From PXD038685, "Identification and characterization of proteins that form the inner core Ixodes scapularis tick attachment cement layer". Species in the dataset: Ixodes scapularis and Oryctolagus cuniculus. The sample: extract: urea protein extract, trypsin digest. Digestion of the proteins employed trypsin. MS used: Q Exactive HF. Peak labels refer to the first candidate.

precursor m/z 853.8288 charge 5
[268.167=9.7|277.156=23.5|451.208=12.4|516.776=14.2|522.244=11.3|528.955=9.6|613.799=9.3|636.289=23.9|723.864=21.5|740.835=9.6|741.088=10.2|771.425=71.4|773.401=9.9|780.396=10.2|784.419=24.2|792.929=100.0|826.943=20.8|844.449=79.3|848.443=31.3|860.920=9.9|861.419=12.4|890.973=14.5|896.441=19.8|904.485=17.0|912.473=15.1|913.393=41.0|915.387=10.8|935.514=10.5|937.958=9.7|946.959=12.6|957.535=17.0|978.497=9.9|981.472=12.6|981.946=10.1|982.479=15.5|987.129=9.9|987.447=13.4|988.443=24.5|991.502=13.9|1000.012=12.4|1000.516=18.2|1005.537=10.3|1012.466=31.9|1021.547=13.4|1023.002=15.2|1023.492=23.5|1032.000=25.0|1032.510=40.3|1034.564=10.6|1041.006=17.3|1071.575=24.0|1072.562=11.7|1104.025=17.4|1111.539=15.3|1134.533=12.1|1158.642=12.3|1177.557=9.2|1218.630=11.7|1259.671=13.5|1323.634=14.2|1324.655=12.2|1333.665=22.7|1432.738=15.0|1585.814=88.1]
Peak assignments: y11 = 1259.671 | y14^2+ = 792.929 | y14^3+ = 528.955 | y18^2+ = 1000.012 | b4 = 451.208 | b5 = 522.244 | b6 = 636.289 | b15^2+ = 860.920 | b16^2+ = 896.441 | b17^2+ = 946.959 | b19^2+ = 1041.006 | b21^2+ = 1177.557 | y14-NH3^2+ = 784.419 | y15-NH3^2+ = 848.443 | y16-NH3^2+ = 912.473 | y18-NH3^2+ = 991.502 | b17-H2O^2+ = 937.958 | b18-H2O^2+ = 981.472 | b19-H2O^2+ = 1032.000 | b15^2+ 13C = 861.419 | y18^2+ 13C = 1000.516 | b19-H2O^2+ 13C = 1032.510
Best hit: ANHQANPEFLNLAHYATSTWSAQQPGK(+43.01)THFDTVAEVLK (less likely)
Precursor neutral mass: 4264.108 Da